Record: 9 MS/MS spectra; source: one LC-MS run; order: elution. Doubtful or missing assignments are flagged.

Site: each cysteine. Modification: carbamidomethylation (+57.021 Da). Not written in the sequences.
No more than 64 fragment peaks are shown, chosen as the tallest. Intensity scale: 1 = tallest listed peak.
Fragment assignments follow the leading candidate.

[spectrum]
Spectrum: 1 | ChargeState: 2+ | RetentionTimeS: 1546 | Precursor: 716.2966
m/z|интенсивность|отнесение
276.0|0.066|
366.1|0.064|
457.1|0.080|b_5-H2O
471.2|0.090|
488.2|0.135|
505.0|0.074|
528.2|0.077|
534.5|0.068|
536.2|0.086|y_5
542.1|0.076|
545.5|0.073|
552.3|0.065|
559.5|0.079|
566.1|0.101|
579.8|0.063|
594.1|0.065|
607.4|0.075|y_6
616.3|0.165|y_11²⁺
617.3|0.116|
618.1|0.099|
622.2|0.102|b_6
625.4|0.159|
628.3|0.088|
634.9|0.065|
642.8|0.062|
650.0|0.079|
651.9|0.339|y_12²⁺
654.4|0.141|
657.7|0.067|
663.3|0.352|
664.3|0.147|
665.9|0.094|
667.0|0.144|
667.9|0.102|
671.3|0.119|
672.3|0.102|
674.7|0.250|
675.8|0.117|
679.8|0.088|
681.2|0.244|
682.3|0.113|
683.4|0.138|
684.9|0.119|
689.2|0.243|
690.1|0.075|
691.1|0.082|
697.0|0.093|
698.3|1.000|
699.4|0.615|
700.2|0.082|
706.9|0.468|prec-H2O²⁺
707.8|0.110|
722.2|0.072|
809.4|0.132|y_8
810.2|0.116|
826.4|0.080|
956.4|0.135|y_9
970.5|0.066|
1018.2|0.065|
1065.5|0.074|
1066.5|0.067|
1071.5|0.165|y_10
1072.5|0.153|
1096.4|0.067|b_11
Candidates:
  GAACDFSDASNTSK with an M+1 precursor | 99%

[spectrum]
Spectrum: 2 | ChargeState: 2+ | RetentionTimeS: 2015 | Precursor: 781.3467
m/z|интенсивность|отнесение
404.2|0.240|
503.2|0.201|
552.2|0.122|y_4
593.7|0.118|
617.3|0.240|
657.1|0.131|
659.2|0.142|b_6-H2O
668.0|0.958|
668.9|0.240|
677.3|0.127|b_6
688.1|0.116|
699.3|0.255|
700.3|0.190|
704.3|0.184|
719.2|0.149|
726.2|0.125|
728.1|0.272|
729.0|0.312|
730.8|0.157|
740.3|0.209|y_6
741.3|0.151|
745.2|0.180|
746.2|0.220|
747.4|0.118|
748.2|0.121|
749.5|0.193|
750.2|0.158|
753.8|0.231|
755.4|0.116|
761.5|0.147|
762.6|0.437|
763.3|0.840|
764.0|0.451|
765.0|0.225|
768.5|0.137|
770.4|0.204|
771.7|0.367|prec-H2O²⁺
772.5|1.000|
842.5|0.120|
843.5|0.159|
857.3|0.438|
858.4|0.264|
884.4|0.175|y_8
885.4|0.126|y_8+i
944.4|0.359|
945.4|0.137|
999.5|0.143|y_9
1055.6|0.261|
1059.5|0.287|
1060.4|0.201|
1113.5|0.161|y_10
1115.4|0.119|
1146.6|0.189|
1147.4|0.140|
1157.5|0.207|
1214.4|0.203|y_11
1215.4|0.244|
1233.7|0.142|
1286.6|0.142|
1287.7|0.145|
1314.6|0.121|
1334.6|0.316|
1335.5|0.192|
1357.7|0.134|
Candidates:
  SCVTNDGSTSYLEK with an M+1 precursor | 99%

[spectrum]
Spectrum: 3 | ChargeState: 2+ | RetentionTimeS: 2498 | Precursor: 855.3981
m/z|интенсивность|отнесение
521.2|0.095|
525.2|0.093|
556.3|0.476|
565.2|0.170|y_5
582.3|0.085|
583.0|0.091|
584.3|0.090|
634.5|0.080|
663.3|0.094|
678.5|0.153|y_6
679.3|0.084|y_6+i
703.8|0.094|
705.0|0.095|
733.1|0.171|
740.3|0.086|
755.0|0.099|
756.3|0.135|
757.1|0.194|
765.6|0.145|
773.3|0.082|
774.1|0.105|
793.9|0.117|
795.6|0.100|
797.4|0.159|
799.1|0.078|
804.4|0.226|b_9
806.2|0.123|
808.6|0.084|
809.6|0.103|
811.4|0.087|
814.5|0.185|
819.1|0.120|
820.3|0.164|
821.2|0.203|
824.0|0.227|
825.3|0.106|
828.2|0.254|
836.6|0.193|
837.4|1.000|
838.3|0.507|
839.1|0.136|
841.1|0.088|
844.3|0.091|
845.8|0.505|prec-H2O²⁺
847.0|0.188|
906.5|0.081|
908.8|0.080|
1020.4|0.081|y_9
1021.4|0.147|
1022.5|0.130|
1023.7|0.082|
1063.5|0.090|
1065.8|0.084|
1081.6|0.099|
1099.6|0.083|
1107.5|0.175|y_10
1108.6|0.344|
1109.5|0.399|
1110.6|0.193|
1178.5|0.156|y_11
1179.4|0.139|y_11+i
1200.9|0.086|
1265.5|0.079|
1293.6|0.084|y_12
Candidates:
  IGGSTDASDNIISDTDK with an M+1 precursor | 90%

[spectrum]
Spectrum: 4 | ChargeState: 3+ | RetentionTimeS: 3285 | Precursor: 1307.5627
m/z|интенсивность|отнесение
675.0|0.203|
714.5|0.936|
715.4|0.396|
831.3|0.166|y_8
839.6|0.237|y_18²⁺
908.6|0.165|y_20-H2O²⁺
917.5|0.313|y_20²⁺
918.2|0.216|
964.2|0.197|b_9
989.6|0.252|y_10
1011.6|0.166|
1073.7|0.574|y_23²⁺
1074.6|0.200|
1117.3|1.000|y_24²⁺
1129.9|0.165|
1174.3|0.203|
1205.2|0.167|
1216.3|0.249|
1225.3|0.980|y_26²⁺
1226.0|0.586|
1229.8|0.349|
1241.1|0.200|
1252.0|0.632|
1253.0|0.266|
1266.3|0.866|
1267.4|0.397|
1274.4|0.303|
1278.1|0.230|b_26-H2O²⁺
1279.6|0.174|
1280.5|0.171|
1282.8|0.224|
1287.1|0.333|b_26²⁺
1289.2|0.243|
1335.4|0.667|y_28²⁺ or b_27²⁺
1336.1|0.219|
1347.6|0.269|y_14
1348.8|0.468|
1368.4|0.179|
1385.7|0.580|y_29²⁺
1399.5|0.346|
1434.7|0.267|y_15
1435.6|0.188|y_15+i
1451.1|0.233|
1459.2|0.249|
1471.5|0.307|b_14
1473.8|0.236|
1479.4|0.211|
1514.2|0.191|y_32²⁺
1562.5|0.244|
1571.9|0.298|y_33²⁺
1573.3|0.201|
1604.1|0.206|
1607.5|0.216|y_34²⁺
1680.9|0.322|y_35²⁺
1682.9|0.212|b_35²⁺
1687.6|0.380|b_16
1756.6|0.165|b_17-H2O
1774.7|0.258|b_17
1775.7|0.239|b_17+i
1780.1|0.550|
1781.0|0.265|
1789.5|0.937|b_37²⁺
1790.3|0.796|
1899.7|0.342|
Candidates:
  ADDEEFADAGETGYSESPSQGVDGASPSSSTGTSSNVPVK with an M+1 precursor | 90%

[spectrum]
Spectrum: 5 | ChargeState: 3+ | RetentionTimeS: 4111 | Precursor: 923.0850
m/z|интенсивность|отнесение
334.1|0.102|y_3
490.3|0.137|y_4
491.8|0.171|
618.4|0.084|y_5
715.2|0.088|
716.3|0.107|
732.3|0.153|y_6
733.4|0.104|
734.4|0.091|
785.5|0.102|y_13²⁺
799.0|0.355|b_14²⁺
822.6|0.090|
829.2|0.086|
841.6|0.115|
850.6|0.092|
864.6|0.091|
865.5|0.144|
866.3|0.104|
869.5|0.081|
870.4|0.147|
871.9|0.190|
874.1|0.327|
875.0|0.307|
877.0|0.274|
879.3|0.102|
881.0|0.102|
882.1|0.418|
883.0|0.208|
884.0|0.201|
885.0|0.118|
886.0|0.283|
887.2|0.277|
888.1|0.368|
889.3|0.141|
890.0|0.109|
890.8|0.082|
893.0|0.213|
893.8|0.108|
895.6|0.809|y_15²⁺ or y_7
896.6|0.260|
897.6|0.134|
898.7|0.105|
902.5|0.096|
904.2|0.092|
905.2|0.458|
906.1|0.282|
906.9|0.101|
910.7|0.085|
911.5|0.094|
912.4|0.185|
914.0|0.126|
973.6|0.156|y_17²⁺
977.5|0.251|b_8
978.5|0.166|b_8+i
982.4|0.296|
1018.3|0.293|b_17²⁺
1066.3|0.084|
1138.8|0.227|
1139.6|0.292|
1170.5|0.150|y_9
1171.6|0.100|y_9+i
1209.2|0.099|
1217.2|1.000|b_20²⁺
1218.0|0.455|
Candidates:
  RYCDILGVGYGDNLDCYNQRPFA with an M+1 precursor | 90%

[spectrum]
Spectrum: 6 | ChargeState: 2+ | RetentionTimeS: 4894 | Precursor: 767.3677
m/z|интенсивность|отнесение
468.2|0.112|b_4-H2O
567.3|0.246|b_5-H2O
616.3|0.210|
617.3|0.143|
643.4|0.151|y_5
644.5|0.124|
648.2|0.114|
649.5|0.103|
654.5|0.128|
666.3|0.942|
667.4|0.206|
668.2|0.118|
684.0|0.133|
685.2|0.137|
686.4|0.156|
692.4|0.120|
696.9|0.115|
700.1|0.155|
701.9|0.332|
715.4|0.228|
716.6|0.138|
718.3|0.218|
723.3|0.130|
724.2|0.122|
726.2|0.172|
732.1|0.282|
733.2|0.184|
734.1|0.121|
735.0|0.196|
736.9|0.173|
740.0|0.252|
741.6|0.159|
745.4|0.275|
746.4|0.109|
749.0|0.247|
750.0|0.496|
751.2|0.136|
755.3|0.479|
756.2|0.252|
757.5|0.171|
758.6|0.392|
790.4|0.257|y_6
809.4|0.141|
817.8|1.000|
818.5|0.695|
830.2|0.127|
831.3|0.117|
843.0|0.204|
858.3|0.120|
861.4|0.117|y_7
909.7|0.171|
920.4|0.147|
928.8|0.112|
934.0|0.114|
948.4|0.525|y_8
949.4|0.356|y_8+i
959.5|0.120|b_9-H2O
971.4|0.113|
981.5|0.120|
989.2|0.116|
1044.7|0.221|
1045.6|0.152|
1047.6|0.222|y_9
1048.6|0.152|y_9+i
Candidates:
  EENLVSAFSFFDK with an M+1 precursor | 99%

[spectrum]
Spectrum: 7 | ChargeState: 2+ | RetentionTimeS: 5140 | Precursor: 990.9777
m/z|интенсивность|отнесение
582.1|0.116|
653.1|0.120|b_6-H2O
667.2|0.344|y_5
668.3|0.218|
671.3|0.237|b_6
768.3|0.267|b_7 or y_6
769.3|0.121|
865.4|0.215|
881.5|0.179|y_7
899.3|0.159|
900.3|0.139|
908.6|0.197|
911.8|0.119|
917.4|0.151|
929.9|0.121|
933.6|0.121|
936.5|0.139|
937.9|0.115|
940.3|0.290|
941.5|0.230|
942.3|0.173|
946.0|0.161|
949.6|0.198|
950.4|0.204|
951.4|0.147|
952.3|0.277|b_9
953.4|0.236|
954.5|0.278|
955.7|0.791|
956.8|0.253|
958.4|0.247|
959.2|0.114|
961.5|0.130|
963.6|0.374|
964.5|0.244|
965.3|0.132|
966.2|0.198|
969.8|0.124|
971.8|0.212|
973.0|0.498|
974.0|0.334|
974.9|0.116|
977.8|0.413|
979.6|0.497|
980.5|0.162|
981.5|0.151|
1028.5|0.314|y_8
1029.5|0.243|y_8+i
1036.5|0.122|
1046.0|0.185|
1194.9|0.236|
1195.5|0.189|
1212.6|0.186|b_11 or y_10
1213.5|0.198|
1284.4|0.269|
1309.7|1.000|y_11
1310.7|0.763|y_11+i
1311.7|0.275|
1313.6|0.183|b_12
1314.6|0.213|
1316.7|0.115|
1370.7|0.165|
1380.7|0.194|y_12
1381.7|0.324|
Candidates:
  SDSYFAPALFLTPMYEK with an M+1 precursor | 80%
  something else | 20%

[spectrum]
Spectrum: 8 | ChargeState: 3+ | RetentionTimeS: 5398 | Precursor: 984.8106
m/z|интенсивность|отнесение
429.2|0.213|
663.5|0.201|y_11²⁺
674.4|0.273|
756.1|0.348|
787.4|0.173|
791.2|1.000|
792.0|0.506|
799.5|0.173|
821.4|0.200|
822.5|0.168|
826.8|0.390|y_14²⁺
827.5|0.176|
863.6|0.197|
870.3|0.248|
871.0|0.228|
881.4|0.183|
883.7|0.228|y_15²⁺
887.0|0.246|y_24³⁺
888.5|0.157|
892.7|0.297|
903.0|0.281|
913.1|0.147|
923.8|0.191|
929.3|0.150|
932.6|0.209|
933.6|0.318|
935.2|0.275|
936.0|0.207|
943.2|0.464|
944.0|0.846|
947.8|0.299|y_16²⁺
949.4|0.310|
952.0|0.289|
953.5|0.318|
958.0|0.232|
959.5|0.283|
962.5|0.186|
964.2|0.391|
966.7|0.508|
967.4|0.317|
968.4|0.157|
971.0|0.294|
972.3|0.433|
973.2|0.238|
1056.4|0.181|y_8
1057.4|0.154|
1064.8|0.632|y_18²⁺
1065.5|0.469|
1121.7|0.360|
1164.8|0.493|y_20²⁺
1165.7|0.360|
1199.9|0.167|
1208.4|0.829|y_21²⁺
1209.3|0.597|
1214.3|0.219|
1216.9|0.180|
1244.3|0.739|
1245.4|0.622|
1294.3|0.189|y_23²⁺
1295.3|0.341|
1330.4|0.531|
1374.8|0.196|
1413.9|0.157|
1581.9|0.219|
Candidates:
  EYATASSLFSQLIDVTPAHAEFYFDK with an M+2 precursor | 85%
  something else | 15%

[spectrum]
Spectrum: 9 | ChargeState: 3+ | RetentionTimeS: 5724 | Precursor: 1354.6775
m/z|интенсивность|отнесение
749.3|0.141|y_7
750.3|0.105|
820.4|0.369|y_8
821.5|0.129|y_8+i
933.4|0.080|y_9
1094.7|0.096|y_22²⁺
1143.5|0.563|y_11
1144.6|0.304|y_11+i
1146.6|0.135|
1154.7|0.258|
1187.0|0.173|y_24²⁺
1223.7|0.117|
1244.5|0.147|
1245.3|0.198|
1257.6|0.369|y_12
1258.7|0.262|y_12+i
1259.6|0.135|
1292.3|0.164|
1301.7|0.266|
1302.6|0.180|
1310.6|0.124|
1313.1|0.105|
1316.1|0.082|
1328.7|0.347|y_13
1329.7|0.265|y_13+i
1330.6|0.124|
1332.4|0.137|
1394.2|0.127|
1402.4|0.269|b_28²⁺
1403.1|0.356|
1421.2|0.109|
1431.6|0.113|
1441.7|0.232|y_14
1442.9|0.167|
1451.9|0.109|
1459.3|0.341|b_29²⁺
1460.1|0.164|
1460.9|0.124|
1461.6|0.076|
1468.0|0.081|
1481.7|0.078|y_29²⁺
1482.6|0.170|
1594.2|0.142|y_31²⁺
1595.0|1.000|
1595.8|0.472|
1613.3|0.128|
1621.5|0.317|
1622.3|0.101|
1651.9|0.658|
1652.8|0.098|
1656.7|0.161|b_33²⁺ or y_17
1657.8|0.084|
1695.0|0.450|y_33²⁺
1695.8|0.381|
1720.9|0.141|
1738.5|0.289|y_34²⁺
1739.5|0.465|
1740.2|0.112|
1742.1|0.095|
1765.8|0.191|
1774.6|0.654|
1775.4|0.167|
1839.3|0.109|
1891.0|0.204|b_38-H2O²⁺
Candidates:
  AELAEASSNPETFLLDALHSSGYSGALANPLIASEASISR with an M+2 precursor | 70%
  AELAEASSNPETFLLDALHSSGYSGALAN(deam)PLIASEASISR with an M+1 precursor | 15%
  AELAEASSN(deam)PETFLLDALHSSGYSGALANPLIASEASISR with an M+1 precursor | 5%

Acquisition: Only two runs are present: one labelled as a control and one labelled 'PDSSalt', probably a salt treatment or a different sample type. Peptides were generated by digestion with trypsin. The method of fragmentation was CID. The fragment scans are low resolution (about ±0.5 m/z).